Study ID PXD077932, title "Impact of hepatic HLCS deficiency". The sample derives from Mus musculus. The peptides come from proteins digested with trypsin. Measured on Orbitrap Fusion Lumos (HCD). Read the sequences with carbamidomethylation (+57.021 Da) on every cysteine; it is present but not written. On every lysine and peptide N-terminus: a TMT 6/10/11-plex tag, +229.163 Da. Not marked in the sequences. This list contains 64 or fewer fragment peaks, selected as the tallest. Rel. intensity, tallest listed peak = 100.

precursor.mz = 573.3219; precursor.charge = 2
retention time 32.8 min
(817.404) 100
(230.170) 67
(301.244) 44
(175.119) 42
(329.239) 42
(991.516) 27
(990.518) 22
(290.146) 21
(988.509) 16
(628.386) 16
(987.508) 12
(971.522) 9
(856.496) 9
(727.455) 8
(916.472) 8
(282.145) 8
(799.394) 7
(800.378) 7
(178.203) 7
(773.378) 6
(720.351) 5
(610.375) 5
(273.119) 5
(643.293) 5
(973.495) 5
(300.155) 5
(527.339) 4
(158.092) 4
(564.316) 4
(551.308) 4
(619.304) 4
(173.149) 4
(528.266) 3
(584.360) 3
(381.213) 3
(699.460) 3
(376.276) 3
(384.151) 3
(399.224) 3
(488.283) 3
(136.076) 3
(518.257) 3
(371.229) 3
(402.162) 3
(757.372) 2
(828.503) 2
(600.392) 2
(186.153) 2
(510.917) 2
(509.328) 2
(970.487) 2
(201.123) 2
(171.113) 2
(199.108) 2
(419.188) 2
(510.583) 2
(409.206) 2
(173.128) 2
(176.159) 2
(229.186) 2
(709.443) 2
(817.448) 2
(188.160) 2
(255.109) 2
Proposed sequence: VPTTVEDR, probability 99%
Modifications: only the fixed ones | Precursor mass error: +0.1 ppm | Explained intensity: 75% | Organism: Mus musculus | Precursor neutral mass: 1144.629 Da
Peaks accounted for: y1 175.12, y2 290.15, y3 419.19, y4 518.26, y5 619.30, y6 720.35, y7 817.40, y7(2+) 409.21, b1 329.24, b3 527.34, b4 628.39, b5 727.46, b6 856.50, b7 971.52, y1-NH3 158.09, y2-NH3 273.12, y3-NH3 402.16, y7-H2O 799.39, y7-NH3 800.38, b3-H2O 509.33, b4-H2O 610.38, b5-H2O 709.44, a1 301.24, a4 600.39, a5 699.46, a6 828.50, parent-H2O(2+) 564.32, internal PT-CO 171.11, internal TV-CO 173.13, internal PT 199.11, internal TV 201.12, internal PTT-H2O 282.15, internal PTT 300.16, internal PTTV 399.22, internal PTTVE 528.27, internal PTTVED 643.29, cleaved tag 230.17